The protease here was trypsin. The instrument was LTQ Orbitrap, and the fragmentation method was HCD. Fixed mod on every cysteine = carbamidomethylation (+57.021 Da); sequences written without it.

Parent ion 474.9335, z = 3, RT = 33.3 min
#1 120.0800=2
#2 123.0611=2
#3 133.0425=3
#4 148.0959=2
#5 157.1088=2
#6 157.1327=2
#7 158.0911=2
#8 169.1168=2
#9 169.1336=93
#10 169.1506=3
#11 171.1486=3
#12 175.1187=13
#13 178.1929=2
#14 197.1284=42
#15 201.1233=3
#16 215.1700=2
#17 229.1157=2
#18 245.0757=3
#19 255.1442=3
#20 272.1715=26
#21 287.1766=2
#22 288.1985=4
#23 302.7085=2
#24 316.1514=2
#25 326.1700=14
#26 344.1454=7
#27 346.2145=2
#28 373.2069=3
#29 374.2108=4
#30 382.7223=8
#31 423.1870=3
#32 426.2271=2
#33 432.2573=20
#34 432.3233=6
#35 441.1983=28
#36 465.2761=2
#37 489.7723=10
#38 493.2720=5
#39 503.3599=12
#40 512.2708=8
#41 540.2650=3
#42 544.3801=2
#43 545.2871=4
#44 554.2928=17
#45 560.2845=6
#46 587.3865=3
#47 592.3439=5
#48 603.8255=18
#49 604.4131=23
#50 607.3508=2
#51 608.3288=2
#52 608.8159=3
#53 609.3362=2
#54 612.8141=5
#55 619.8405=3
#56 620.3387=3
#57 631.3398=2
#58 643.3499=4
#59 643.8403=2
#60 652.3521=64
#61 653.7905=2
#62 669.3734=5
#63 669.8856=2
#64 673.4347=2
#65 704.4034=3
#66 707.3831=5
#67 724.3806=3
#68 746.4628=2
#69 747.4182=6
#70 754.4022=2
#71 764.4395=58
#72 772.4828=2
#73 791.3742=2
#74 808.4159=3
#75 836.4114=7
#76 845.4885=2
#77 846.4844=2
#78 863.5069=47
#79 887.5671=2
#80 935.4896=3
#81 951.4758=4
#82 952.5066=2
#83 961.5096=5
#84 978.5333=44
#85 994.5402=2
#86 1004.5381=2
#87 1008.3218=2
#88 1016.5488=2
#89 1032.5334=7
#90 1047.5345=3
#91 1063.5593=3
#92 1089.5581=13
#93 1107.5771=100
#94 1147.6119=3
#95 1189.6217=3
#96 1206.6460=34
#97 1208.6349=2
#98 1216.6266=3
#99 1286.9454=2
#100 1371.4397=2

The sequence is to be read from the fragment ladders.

The precursor appears at m/z 474.9335 with charge 3+; its neutral mass is 1421.779 Da.

y series, read from the C-terminus, starting from water plus a proton (19.018):
y1 175.1187: +156.1009 = R
y2 272.1715: +97.0528 = P
y3 432.3233: +160.1518 = K(+32.06)
y4 503.3599: +71.0366 = A
y5 604.4131: +101.0532 = T
y6 764.4395: +160.0264 = C(+57.02)
y7 863.5069: +99.0674 = V
y8 978.5333: +115.0264 = D
y9 1107.5771: +129.0438 = E
y10 1206.6460: +99.0689 = V
MH+ exceeds the last y ion by 216.14, corresponding to an open gap

From these steps alone: [216.14 Da]VEDVCTAK[+32.0564]PR.

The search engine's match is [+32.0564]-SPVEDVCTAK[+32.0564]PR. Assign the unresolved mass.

216.14 Da is [+32.0564]-SP, whose residues add up to 216.141.
Total: 1421.779 Da calculated, 1421.779 Da from the precursor.

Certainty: fairly confident
Fragment ions:
Imm-C(cam): 133.0425
y1-H2O: 157.1088
y1-NH3: 158.0911
internal PV-CO: 169.1336
y1: 175.1187
internal PV: 197.1284
internal ED: 245.0757
y2-NH3: 255.1442
y2: 272.1715
y5^2+: 302.7085
internal PVE: 326.1700
internal VED: 344.1454
y6-NH3^2+: 374.2108
y6^2+: 382.7223
y7^2+: 432.2573
y3: 432.3233
internal PVED: 441.1983
y8^2+: 489.7723
internal CTAK[+32.0564]: 493.2720
y4: 503.3599
internal PVEDV: 540.2650
y9-H2O^2+: 545.2871
y9^2+: 554.2928
b5: 560.2845
y5-NH3: 587.3865
y10^2+: 603.8255
y5: 604.4131
y11-H2O^2+: 643.3499
y11-NH3^2+: 643.8403
y11^2+: 652.3521
y6-NH3: 747.4182
y6: 764.4395
y7-H2O: 845.4885
y7-NH3: 846.4844
y7: 863.5069
y8-NH3: 961.5096
y8: 978.5333
y9-H2O: 1089.5581
y9: 1107.5771
y10-NH3: 1189.6217
y10: 1206.6460